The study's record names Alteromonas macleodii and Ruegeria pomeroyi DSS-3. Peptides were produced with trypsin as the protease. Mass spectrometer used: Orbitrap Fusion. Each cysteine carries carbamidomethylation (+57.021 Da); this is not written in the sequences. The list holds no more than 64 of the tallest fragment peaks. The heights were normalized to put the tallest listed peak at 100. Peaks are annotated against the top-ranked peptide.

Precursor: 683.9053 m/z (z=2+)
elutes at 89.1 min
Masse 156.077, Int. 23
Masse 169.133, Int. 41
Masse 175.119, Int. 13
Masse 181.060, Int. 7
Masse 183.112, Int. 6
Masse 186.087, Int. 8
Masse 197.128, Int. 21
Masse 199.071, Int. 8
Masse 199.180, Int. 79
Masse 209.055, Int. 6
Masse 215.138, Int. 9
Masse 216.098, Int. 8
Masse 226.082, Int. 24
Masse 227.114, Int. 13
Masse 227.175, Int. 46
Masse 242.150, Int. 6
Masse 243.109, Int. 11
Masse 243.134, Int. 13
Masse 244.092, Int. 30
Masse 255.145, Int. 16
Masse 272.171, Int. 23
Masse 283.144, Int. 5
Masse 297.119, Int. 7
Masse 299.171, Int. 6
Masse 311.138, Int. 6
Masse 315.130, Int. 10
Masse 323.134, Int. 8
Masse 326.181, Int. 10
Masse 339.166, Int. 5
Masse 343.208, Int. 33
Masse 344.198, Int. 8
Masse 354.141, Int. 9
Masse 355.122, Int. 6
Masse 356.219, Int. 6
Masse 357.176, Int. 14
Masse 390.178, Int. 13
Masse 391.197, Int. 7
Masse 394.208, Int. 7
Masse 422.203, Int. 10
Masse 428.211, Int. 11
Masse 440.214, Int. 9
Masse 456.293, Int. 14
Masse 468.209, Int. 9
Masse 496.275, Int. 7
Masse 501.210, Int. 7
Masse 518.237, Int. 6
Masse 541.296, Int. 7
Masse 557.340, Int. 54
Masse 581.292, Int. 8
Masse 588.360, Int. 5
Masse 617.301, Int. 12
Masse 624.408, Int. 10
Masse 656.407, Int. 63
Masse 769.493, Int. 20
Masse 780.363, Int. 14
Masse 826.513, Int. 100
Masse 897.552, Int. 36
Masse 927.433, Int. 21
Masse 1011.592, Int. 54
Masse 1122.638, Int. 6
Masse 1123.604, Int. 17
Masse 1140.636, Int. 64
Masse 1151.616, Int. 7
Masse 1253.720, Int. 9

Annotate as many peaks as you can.
175.119,y1 +R
272.171,y2 +P
343.208,y3 +A
456.293,y4 +I
557.340,y5 +T
656.407,y6 +V
769.493,y7 +L
826.513,y8 +G
897.552,y9 +A
1011.592,y10 +N
1140.636,y11 +E
1253.720,y12 +L
227.175,b2 +IL
356.219,b3 +E
541.296,b5 +NA
255.145,y2-NH3
326.181,y3-NH3
1123.604,y11-NH3
581.292,b6-NH3
199.180,a2
186.087,int(NA)
197.128,int(TI-H2O)
215.138,int(TI)
216.098,int(EN-CO)
226.082,int(EN-H2O)
242.150,int(AGL)
243.109,int(NAG)
243.134,int(LE)
244.092,int(EN)
297.119,int(ENA-H2O)
315.130,int(ENA)
339.166,int(LEN-H2O)
357.176,int(LEN)
428.211,int(LENA)

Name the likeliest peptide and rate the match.
ILENAGLVTIAPR, almost certain